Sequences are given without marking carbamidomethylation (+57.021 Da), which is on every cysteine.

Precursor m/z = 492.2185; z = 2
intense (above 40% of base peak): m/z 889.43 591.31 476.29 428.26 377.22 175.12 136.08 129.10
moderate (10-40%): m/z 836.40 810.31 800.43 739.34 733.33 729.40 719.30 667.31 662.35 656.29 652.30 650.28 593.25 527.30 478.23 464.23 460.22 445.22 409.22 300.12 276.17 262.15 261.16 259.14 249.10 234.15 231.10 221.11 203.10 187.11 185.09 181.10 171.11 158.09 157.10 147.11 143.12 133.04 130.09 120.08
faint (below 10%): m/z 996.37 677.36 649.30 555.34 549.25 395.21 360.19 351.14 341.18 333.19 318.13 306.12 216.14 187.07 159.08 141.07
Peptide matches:
* M(+15.99)PSNEFSR (prob. 90%)
Formula: C40H62N12O15S
Monoisotopic mass: 982.4178 Da
Mass error: +4.7 ppm
Share of listed intensity explained: 15%
Cleavages seen: 6 of 7
Protein's organism: Arabidopsis thaliana
Precursor neutral mass: 982.422 Da
Residues whose order the peaks leave open: N4-E5
Peak assignments: y1 at 175.12 | y2 at 262.15 | y3 at 409.22 | y5 at 652.30 | y6 at 739.34 | y7 at 836.40 | y1-NH3 at 158.09 | b2-CH4SO at 181.10 | parent-CH4SO(2+) at 460.22 | F immonium at 120.08

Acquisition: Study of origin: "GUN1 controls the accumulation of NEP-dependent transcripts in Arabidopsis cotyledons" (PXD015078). The sample comes from Arabidopsis thaliana. The sample was digested using trypsin. For these measurements the instrument was Q Exactive.